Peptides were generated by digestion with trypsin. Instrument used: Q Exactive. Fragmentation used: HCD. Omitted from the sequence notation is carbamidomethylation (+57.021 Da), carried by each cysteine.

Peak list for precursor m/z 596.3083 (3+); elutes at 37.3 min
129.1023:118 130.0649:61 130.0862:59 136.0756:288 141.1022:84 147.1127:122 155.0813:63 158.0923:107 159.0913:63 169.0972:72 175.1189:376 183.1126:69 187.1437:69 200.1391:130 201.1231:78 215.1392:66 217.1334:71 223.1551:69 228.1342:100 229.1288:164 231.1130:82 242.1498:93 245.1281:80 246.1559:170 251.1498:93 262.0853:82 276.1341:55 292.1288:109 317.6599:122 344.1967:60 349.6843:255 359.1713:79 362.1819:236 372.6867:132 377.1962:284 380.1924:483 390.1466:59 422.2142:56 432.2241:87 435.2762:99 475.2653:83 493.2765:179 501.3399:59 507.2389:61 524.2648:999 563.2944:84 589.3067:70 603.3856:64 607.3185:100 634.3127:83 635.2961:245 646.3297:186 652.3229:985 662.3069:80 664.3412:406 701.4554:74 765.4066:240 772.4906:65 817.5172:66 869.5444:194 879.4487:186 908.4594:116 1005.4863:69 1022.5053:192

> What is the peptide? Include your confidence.
ELHINGPFNIQFMAR
Estimated confidence: 0.99

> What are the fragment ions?
155.0813 is GP internal | 158.0923 is y1-NH3 | 175.1189 is y1 | 200.1391 is IN-CO internal | 215.1392 is a2 | 217.1334 is PF-CO internal | 223.1551 is LH-CO internal | 228.1342 is IN internal | 229.1288 is y2-NH3 | 242.1498 is IQ internal | 245.1281 is PF internal | 246.1559 is y2 | 251.1498 is LH internal | 276.1341 is QF internal | 359.1713 is PFN internal | 362.1819 is b3-H2O | 372.6867 is b7-NH3(2+) | 377.1962 is y3 | 380.1924 is b3 | 422.2142 is HING internal | 475.2653 is b4-H2O | 493.2765 is b4 | 507.2389 is y4-NH3 | 524.2648 is y4 | 589.3067 is b5-H2O | 607.3185 is b5 | 635.2961 is y5-NH3 | 646.3297 is b6-H2O | 652.3229 is y5 | 664.3412 is b6 | 765.4066 is y6 | 879.4487 is y7 | 908.4594 is b8 | 1005.4863 is b9-NH3 | 1022.5053 is b9

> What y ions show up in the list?
y1, y2, y3, y4, y5, y6 and y7.